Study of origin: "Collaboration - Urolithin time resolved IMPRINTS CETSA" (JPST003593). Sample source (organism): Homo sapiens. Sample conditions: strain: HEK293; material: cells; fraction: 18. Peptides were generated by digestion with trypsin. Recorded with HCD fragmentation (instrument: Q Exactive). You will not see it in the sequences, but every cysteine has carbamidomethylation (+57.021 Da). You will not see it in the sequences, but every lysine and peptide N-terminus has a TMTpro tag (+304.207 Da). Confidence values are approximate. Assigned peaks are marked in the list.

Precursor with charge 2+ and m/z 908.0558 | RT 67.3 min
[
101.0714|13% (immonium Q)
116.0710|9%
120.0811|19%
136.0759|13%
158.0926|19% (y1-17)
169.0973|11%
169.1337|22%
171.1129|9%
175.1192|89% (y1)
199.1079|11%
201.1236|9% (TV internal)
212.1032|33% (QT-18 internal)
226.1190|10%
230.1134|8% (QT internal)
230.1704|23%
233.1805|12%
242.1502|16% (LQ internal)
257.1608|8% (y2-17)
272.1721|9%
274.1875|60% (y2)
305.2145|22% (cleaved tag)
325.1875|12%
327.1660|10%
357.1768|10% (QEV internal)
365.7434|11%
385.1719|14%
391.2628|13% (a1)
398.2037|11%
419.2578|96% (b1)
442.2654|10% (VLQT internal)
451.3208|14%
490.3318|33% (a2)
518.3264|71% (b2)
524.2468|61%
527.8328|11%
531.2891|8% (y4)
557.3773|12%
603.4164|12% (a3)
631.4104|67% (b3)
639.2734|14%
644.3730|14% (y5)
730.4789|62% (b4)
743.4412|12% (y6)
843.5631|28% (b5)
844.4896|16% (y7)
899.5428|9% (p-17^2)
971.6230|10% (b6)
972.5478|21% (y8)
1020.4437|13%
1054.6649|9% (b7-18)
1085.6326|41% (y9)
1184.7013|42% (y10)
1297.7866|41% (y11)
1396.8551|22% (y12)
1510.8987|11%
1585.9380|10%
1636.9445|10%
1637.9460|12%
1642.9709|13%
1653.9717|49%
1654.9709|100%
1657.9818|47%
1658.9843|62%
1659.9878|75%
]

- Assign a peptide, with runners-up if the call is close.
  NVIVLQTVLQEVR, probability 99%

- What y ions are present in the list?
  y1, y2, y4, y5, y6, y7, y8, y9, y10, y11 and y12.

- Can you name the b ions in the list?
  b1, b2, b3, b4, b5 and b6.